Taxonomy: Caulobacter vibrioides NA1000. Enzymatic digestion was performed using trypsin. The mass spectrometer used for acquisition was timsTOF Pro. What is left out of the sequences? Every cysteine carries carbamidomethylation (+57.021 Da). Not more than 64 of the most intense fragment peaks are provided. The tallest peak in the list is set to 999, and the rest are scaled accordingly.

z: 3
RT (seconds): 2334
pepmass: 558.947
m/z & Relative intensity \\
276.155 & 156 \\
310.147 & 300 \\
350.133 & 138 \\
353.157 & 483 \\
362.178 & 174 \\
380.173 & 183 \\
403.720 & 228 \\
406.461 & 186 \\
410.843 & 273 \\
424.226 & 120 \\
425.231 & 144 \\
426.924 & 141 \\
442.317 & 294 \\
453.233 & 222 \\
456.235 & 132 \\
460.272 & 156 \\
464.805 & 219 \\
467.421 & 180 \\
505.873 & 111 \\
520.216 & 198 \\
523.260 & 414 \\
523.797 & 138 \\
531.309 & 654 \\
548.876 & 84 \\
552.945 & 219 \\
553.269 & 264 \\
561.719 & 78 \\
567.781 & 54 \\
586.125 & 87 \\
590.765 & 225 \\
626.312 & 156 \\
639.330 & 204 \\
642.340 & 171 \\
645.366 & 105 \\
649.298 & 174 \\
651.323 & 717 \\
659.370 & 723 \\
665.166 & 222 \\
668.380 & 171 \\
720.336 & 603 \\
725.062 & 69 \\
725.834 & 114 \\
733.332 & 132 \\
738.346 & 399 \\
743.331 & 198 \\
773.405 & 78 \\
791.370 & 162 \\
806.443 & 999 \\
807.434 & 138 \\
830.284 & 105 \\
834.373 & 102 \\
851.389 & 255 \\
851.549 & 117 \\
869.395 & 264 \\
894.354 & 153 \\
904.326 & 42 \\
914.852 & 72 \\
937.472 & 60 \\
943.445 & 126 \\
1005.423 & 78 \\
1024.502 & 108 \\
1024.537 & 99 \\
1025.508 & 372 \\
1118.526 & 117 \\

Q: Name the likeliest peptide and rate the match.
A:
  SHAGVAQSMFQALAEK [near certain]

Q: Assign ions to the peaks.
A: y2 = 276.155, y4 = 460.272, y5 = 531.309, y6 = 659.370, y7 = 806.443, y7(2+) = 403.720, y8 = 937.472, y9 = 1024.502, b4 = 353.157, b6 = 523.260, b7 = 651.323, b8 = 738.346, b9 = 869.395, y6-17 = 642.340, y10-18(2+) = 567.781, b8-18 = 720.336, b9-18 = 851.389, precursor-18(3+) = 552.945, precursor-17(3+) = 553.269

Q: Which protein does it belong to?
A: Aspartokinase (CCNA_00886, A0A0H3C6R1), residues 361 to 376.

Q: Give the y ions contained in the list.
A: y2, y4, y5, y6, y7, y8 and y9.

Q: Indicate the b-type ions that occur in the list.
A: b4, b6, b7, b8 and b9.